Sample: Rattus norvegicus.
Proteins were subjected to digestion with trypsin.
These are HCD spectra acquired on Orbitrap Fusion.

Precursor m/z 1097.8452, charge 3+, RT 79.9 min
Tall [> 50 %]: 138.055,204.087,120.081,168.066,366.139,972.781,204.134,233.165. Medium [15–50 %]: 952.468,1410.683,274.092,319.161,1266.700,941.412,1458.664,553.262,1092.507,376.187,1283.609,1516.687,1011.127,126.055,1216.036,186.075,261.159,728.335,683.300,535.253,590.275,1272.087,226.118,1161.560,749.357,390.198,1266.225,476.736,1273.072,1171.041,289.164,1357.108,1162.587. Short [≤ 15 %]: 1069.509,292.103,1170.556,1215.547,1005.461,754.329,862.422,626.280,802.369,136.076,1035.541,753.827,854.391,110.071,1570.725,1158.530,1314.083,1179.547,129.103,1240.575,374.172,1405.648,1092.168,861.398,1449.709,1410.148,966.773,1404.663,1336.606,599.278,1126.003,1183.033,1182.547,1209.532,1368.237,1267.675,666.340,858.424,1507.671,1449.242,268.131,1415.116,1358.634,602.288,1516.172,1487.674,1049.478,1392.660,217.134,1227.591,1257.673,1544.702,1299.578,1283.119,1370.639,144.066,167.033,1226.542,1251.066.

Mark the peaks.
m/z 204.134: y2 +GK
m/z 319.161: y3 +N[+0.9840]
m/z 390.198: y4 +A
m/z 553.262: y5 +Y
m/z 666.340: y6 +I
m/z 1035.541: y9 +QLQ
m/z 1410.683: y12 +PYD
m/z 1570.725: y13 +C[+57.0215]
m/z 854.391: y14^2 +H
m/z 1215.547: y20^2
m/z 1272.087: y21^2 +I
m/z 1336.606: y22^2 +E
m/z 1410.148: y23^2 +F
m/z 1458.664: y24^2 +P
m/z 972.781: y24^3
m/z 1516.172: y25^2 +D
m/z 1011.127: y25^3
m/z 261.159: b2 +FL
m/z 376.187: b3 +D
m/z 749.357: b6 +PFE
m/z 862.422: b7 +I
m/z 1092.507: b9 +DD
m/z 861.398: b14^2
m/z 941.412: b15^2 +C[+57.0215]
m/z 1544.702: b25^2
m/z 129.103: y1-H2O
m/z 1392.660: y12-H2O
m/z 1507.671: y25-NH3^2
m/z 602.288: b5-H2O
m/z 1240.575: b20-H2O^2
m/z 233.165: a2
m/z 1092.168: precursor-NH3^3
m/z 374.172: int PFE
m/z 110.071: immonium H
m/z 120.081: immonium F
m/z 136.076: immonium Y

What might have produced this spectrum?
FLDPFEIDDHQQVHC[+57.0215]PYDQLQIYAN[+0.9840]GK 90%